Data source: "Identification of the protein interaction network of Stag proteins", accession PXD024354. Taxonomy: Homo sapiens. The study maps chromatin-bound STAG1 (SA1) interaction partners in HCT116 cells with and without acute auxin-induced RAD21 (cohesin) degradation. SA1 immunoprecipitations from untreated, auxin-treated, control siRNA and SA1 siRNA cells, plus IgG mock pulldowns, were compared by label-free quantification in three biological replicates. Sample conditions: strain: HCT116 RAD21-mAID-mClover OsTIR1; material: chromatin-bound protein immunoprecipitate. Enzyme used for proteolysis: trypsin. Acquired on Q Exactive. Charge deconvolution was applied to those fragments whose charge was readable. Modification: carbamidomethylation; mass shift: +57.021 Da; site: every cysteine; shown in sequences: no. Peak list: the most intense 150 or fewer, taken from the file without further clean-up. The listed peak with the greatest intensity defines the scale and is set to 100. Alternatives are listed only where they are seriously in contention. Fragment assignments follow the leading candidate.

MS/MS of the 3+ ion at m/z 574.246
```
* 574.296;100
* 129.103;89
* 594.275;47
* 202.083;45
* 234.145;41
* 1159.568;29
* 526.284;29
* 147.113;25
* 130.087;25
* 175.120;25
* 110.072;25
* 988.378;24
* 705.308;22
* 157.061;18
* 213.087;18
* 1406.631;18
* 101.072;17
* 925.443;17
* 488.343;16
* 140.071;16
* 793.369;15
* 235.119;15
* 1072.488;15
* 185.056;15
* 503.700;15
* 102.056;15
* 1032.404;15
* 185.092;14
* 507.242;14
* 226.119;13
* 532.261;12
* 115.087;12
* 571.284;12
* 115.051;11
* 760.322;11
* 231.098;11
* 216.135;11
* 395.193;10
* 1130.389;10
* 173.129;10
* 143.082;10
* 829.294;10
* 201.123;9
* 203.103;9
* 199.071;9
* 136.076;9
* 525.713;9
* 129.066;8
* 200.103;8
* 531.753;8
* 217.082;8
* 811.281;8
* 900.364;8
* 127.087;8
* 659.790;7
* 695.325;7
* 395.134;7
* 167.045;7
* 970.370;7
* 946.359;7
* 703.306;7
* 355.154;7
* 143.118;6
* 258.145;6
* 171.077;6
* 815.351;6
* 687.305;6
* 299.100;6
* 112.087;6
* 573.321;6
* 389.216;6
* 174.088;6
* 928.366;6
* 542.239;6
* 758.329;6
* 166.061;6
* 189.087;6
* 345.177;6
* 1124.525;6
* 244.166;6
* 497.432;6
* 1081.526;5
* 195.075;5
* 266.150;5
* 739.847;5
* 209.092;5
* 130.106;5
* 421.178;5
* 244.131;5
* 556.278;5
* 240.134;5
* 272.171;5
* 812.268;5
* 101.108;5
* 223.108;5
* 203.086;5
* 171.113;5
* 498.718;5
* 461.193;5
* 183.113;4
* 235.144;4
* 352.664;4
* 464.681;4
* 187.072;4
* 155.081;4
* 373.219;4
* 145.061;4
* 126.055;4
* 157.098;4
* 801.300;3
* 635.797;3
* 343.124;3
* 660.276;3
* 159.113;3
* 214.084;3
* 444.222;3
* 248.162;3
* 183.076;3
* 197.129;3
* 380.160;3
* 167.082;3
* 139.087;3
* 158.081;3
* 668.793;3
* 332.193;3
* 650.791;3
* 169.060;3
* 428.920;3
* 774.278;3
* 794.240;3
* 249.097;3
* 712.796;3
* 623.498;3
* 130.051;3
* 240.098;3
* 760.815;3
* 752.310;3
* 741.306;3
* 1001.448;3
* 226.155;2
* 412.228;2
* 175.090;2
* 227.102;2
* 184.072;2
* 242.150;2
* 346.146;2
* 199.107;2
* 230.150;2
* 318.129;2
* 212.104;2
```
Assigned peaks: y1-H2O = 129.103 | y6 = 594.275 | b2 = 202.083 | y2 = 234.145 | y1 = 147.113 | y1-NH3 = 130.087 | y7-NH3 = 705.308 | immonium Q = 101.072 | y8 = 793.369 | b2-NH3 = 185.056 | immonium E = 102.056 | y5 = 507.242 | y15²⁺ = 760.322 | y2-H2O = 216.135 | b8 = 829.294 | b8-H2O = 811.281 | a9 = 900.364 | y13²⁺ = 659.790 | y14²⁺ = 703.306 | int SVA = 258.145 | b3-NH3 = 299.100 | a2 = 174.088 | b9 = 928.366 | y3-H2O = 345.177 | y1-H2O 13C = 130.106 | int SVA-H2O = 240.134 | b8-NH3 = 812.268 | immonium K = 101.108 | b2 13C = 203.086 | y7-H2O²⁺ = 352.664 | a8 = 801.300 | y13-H2O²⁺ = 650.791 | b2-H2O = 184.072
Proposed peptide: SNNSETSSVAQSGSESK + a sodium ion in place of a proton (+21.982 Da) (site open) - strong, 90%
Observed mass: 1719.716 Da